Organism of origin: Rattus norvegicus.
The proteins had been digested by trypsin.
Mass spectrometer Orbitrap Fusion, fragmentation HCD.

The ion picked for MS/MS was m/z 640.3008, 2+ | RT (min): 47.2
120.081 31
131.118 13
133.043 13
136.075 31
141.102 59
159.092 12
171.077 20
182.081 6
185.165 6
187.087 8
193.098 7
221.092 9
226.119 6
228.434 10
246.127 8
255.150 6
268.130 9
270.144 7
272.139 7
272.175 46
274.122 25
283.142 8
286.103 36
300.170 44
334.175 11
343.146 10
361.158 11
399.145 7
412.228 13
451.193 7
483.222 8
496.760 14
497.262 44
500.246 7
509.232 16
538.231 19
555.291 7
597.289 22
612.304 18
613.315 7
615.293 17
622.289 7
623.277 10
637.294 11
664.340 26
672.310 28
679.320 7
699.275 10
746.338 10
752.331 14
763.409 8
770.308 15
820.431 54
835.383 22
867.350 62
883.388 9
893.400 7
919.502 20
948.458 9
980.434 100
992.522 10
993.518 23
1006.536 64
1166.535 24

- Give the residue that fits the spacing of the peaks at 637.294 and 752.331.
  A difference of 115.037 is observed; it matches aspartate (D), residue mass 115.027.

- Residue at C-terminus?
  Lysine, written K.

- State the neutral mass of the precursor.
  Take the m/z, subtract 1.00728, multiply what remains by 2, and you get 1278.587 Da.

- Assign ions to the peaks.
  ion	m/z
y4	451.193
y5	538.231
y6	637.294
y7	752.331
y8	867.350
y9	980.434
y10	1166.535
b2	300.170
a2	272.175
Imm-C(cam)	133.043
Imm-W	159.092

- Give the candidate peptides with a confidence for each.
  IWLDDVSC(+57.02)SGK - 99%

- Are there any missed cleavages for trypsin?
  There are none.

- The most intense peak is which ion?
  m/z 980.434 represents y9, namely the last 9 residues (LDDVSCSGK), charge 1+.

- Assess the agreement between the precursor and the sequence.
  The theoretical value, m/z 640.3030, yields a relative error of -3.4 ppm.

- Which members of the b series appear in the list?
  b2.